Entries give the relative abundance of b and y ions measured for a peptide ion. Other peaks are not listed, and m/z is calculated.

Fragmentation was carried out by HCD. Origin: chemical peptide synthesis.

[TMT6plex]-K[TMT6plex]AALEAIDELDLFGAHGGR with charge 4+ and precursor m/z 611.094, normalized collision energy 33
814.469(100) [b11++]
700.414(58) [b9++]
554.279(51) [y6]
635.892(50) [b8++]
521.837(34) [b6++]
701.348(30) [y7]
578.379(29) [b7++]
351.178(16) [y7++]
486.318(15) [b5++]
426.221(14) [y4]
929.459(13) [y9]
289.162(11) [y3]
277.643(10) [y6++]
407.720(9) [y8++]
871.011(9) [b12++]
213.614(8) [y4++]
497.258(8) [y5]
756.956(7) [b10++]
175.119(4) [y1]
249.133(4) [y5++]
421.797(4) [b4++]
365.255(2) [b3++]
465.233(2) [y9++]
973.056(2) [b14++]

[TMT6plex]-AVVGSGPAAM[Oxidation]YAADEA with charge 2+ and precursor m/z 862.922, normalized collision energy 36
700.419(100) [b6]
939.546(74) [b9]
868.509(71) [b8]
499.344(60) [b3]
400.276(49) [b2]
643.398(34) [b5]
1086.582(31) [b10]
556.366(26) [b4]
301.207(23) [b1]
797.472(7) [b7]
334.124(5) [y3]
476.199(4) [y5]
1249.645(4) [b11]
405.162(3) [y4]
1320.682(3) [b12]
219.098(2) [y2]

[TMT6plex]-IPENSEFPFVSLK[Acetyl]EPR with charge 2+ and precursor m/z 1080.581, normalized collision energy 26
343.254(100) [b1]
272.172(26) [y2]
1114.625(23) [y9]
909.457(16) [y15++]
1817.907(14) [y15]
1046.536(11) [b7]
771.436(9) [y6]
1261.694(9) [y10]
569.350(7) [b3]
899.467(7) [b6]
1390.737(4) [y11]
683.393(3) [b4]
1389.725(3) [b10]
1477.769(3) [y12]
1591.812(3) [y13]
401.214(2) [y3]
571.320(2) [y4]
1290.657(2) [b9]

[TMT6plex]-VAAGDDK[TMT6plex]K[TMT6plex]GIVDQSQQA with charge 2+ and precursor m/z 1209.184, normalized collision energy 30
929.056(100) [b12++]
758.388(27) [b6]
830.493(25) [y11++]
1164.660(25) [b16++]
888.007(21) [y12++]
643.361(18) [b5]
1100.631(16) [b15++]
822.008(15) [b10++]
871.543(12) [b11++]
993.085(12) [b13++]
1045.068(12) [y16++]
471.313(10) [b3]
400.276(9) [b2]
329.239(8) [b1]
736.956(8) [b8++]
1036.601(8) [b14++]

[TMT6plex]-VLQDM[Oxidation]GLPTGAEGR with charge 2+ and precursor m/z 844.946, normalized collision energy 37
329.239(100) [b1]
685.408(73) [b4]
232.140(54) [y2]
687.342(52) [y7]
442.323(49) [b2]
857.448(34) [y9]
570.381(28) [b3]
489.242(23) [y5]
175.119(21) [y1]
1002.549(12) [b7]
889.465(11) [b6]
800.426(8) [y8]
1004.483(8) [y10]
361.183(6) [y3]
432.220(4) [y4]
590.289(4) [y6]
1360.653(3) [y13]
832.444(2) [b5]
1119.510(2) [y11]
1247.568(2) [y12]

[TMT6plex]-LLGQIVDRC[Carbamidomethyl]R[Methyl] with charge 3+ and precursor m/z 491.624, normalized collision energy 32
253.137(100) [y3++]
641.418(72) [b4]
565.809(28) [y9++]
513.360(24) [b3]
189.135(22) [y1]
968.598(22) [b7]
754.502(21) [b5]
343.254(17) [b1]
456.338(17) [b2]
509.267(12) [y8++]
562.853(11) [b8++]
505.266(10) [y3]
642.868(8) [b9++]
349.165(7) [y2]
360.185(5) [y5++]
416.727(4) [y6++]
620.293(3) [y4]
719.362(3) [y5]
853.571(3) [b6]
310.650(2) [y4++]

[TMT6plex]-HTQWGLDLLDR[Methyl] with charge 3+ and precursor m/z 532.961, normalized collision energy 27
420.222(100) [b5++]
645.357(72) [y5]
815.462(61) [y7]
596.335(53) [b3]
534.277(42) [b7++]
298.671(38) [b3++]
530.330(32) [y4]
391.711(30) [b4++]
417.246(30) [y3]
1001.541(28) [y8]
758.441(25) [y6]
476.764(15) [b6++]
501.274(15) [y8++]
839.436(14) [b5]
468.277(13) [b2]
189.135(12) [y1]
367.229(12) [b1]
304.162(9) [y2]
590.819(5) [b8++]
782.415(5) [b4]
379.724(3) [y6++]
234.642(2) [b2++]
265.668(2) [y4++]
647.361(2) [b9++]
704.875(2) [b10++]
952.520(2) [b6]
1067.547(2) [b7]
323.182(1) [y5++]
408.235(1) [y7++]

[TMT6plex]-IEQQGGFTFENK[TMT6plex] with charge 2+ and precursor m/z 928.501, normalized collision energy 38
472.297(100) [b2]
343.254(81) [b1]
490.319(77) [y2]
600.355(60) [b3]
376.276(56) [y1]
728.414(42) [b4]
1128.589(42) [y8]
619.361(34) [y3]
766.430(31) [y4]
867.477(31) [y5]
989.525(24) [b7]
842.457(23) [b6]
785.435(22) [b5]
1090.573(17) [b8]
1071.567(16) [y7]
1256.647(14) [y9]
1014.546(11) [y6]
1366.684(11) [b10]
1237.641(9) [b9]
1384.706(8) [y10]
1513.748(7) [y11]
1480.727(5) [b11]

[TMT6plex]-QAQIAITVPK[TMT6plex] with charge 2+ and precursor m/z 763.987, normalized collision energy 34
473.328(100) [y2]
557.324(29) [b3]
358.229(26) [b1]
741.446(26) [b5]
670.409(21) [b4]
673.445(18) [y4]
854.530(18) [b6]
857.566(16) [y6]
955.577(15) [b7]
429.266(14) [b2]
1054.646(12) [b8]
376.276(11) [y1]
572.397(9) [y3]
786.529(8) [y5]
970.650(4) [y7]
1169.745(4) [y9]

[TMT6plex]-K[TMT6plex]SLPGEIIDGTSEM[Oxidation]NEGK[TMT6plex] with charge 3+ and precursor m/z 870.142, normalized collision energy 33
535.834(100) [b6++]
592.376(100) [b7++]
706.432(88) [b9++]
433.297(53) [y2]
648.918(49) [b8++]
676.383(30) [y4]
394.276(29) [b3++]
785.466(22) [b11++]
787.544(22) [b3]
562.340(20) [y3]
734.942(19) [b10++]
823.418(12) [y5]
376.276(11) [y1]
1070.661(11) [b6]
1183.745(11) [b7]
893.504(10) [b13++]
1039.493(10) [y7]
1197.562(9) [y9]
828.982(8) [b12++]
1312.589(8) [y10]
337.734(7) [b2++]
587.428(7) [b1]
674.460(7) [b2]
952.461(7) [y6]
412.213(6) [y5++]
471.313(6) [b5++]
1296.829(4) [b8]
1411.856(4) [b9]
599.285(3) [y9++]
911.441(3) [y15++]
967.021(3) [b14++]
294.218(2) [b1++]
442.802(2) [b4++]
520.250(2) [y7++]
713.340(2) [y11++]
1024.043(2) [b15++]
1088.564(2) [b16++]
1140.540(2) [y8]
1425.673(2) [y11]
476.734(1) [y6++]
570.774(1) [y8++]
656.798(1) [y10++]
1468.878(1) [b10]

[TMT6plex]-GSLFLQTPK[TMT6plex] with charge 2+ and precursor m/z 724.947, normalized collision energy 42
473.328(100) [y2]
374.224(62) [b2]
487.308(58) [b3]
634.376(57) [b4]
376.276(35) [y1]
747.460(24) [b5]
287.192(22) [b1]
875.519(21) [b6]
574.376(14) [y3]
702.435(6) [y4]
976.567(6) [b7]
815.519(5) [y5]
962.587(2) [y6]

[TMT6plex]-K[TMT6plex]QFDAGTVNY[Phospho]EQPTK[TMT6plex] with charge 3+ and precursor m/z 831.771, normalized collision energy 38
574.376(100) [y3]
489.295(56) [b4++]
603.848(39) [b7++]
710.403(29) [b9++]
376.276(27) [y1]
553.324(21) [b6++]
653.382(15) [b8++]
477.323(14) [y2]
977.582(13) [b4]
702.435(10) [y4]
831.477(10) [y5]
524.813(9) [b5++]
831.918(8) [b10++]
587.428(7) [b1]
896.440(7) [b11++]
287.692(5) [y3++]
1206.688(5) [b7]
358.247(4) [b2++]
431.781(4) [b3++]
715.487(4) [b2]
1188.550(4) [y7]
960.469(3) [b12++]
1048.619(3) [b5]
1074.507(3) [y6]
1105.641(3) [b6]
1305.757(3) [b8]
294.218(2) [b1++]
862.555(2) [b3]
1419.800(2) [b9]
1516.725(1) [y11]

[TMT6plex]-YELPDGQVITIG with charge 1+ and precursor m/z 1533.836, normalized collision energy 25
847.440(100) [b5]
1244.672(81) [b9]
635.360(67) [b3]
1131.588(64) [b8]
1458.804(63) [b11]
1032.520(40) [b7]
1345.720(39) [b10]
899.483(27) [y9]
522.276(21) [b2]
904.461(9) [b6]
393.234(6) [b1]
1012.567(6) [y10]
732.413(4) [b4]

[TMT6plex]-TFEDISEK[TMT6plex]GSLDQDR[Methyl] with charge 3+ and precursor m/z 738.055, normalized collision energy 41
189.135(100) [y1]
432.220(69) [y3]
722.356(48) [b4]
331.218(31) [b1]
607.329(12) [b3]
478.286(11) [b2]
804.385(10) [y7]
835.440(7) [b5]
547.247(5) [y4]
922.472(5) [b6]
304.162(4) [y2]
581.325(4) [y8++]
689.362(4) [y10++]
745.904(4) [y11++]
1051.515(4) [b7]
776.917(3) [b10++]
660.331(2) [y5]
645.846(1) [y9++]